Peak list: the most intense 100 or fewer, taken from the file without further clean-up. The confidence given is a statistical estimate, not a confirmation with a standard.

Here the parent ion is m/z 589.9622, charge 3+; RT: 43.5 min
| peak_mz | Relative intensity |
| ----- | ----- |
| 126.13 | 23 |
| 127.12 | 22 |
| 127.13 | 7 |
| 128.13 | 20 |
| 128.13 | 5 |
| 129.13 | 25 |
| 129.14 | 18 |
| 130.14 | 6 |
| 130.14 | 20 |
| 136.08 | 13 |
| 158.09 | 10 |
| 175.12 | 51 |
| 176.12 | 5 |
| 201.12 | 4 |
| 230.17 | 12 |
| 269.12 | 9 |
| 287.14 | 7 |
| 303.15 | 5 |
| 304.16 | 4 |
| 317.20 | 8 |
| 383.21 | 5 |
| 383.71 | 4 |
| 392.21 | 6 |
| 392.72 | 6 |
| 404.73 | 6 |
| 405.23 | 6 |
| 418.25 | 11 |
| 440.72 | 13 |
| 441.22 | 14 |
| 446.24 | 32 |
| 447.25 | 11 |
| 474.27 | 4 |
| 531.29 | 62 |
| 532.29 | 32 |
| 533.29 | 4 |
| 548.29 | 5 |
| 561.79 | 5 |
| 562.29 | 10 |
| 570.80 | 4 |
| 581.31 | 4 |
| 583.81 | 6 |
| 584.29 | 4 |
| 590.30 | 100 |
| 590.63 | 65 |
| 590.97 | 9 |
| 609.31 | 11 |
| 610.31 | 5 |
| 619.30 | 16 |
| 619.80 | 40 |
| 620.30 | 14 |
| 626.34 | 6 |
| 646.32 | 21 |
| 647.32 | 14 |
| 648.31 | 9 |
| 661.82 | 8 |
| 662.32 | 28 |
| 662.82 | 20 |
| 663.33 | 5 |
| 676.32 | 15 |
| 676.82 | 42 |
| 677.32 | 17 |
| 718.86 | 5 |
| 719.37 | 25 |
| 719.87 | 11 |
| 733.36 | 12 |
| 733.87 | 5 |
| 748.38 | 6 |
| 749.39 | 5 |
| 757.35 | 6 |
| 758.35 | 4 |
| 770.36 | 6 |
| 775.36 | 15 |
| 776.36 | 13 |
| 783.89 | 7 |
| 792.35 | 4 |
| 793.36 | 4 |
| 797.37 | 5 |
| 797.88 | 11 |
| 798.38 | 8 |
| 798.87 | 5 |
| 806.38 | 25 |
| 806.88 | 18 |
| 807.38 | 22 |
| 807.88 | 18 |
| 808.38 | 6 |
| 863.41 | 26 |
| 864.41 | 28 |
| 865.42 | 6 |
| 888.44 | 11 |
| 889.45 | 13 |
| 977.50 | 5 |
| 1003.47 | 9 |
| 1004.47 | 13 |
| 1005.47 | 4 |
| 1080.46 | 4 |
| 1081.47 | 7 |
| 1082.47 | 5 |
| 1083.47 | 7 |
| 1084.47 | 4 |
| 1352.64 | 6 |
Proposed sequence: (tmt)-SEYRDLEDGGLER [almost certain]
Modifications: a TMT 6/10/11-plex tag on the N-terminus
Molecular formula: C71[13C]4H119N20[15N]O28
Monoisotopic mass: 1766.8638 Da
Precursor mass error: +0.6 ppm
Bond coverage: 12 of 12
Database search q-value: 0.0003
Stretches of unproven order: none
Marked peaks:
126.13: reporter
127.12: reporter
127.13: reporter
128.13: reporter
128.13: reporter
129.13: reporter
129.14: reporter
130.14: reporter
130.14: reporter
136.08: immonium Y
158.09: y1-NH3
175.12: y1
176.12: y1 M+1
230.17: intact tag
287.14: y2-NH3
304.16: y2
317.20: b1
383.21: b4++
383.71: b4++ M+1
418.25: a2
440.72: b5++
441.22: b5++ M+1
446.24: b2
447.25: b2 M+1
474.27: y4
531.29: y5
532.29: y5 M+1
533.29: y5 M+2
561.79: b7++
581.31: a3
609.31: b3
610.31: b3 M+1
619.30: b8++
646.32: y6
647.32: y6 M+1
661.82: y11++
676.32: b10++
748.38: b4-NH3
749.39: b4-NH3 M+1
757.35: y7-H2O
758.35: y7-H2O M+1
775.36: y7
776.36: y7 M+1
863.41: b5-NH3
864.41: b5-NH3 M+1
865.42: b5-NH3 M+2
888.44: y8
889.45: y8 M+1
1003.47: y9

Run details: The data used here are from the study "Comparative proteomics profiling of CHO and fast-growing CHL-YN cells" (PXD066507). The biological source of the sample is Cricetulus griseus. Conditions of this sample: tmt channels: CHO-K1-IgG cells, CHL-YN-IgG cells, lung tissue (triplicates); fraction: 23. Digestion of the proteins employed trypsin. Peptides were fragmented with HCD and the spectra were recorded on Orbitrap Fusion Lumos.